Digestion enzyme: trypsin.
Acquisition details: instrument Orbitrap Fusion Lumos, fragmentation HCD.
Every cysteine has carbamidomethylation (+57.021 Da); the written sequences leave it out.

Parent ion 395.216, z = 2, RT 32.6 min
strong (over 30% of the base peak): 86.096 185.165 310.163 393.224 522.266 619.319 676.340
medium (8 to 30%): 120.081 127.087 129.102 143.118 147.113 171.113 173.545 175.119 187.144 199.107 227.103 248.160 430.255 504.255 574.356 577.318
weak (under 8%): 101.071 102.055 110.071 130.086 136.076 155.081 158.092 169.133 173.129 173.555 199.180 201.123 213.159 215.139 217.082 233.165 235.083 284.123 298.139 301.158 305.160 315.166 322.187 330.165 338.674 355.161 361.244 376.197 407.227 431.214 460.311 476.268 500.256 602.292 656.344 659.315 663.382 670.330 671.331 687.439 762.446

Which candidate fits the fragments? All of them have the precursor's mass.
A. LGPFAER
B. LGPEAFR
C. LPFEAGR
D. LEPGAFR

Candidate B, LGPEAFR. Tally of matched b and y ions: 7 for A, 9 for B, 3 for C and 5 for D.

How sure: very high
Labelled peaks: 86.10 (imm(L/I)) | 102.06 (imm(E)) | 120.08 (imm(F)) | 127.09 (GP-CO internal) | 143.12 (a2) | 155.08 (GP internal) | 158.09 (y1-NH3) | 171.11 (b2) | 175.12 (y1) | 199.11 (PE-CO internal) | 227.10 (PE internal) | 284.12 (GPE internal) | 298.14 (PEA internal) | 301.16 (y5-H2O(2+)) | 305.16 (y2-NH3) | 310.16 (y5(2+)) | 322.19 (y2) | 338.67 (y6(2+)) | 355.16 (GPEA internal) | 376.20 (y3-NH3) | 393.22 (y3) | 504.26 (y4-H2O) | 522.27 (y4) | 602.29 (y5-NH3) | 619.32 (y5) | 659.32 (y6-NH3) | 676.34 (y6)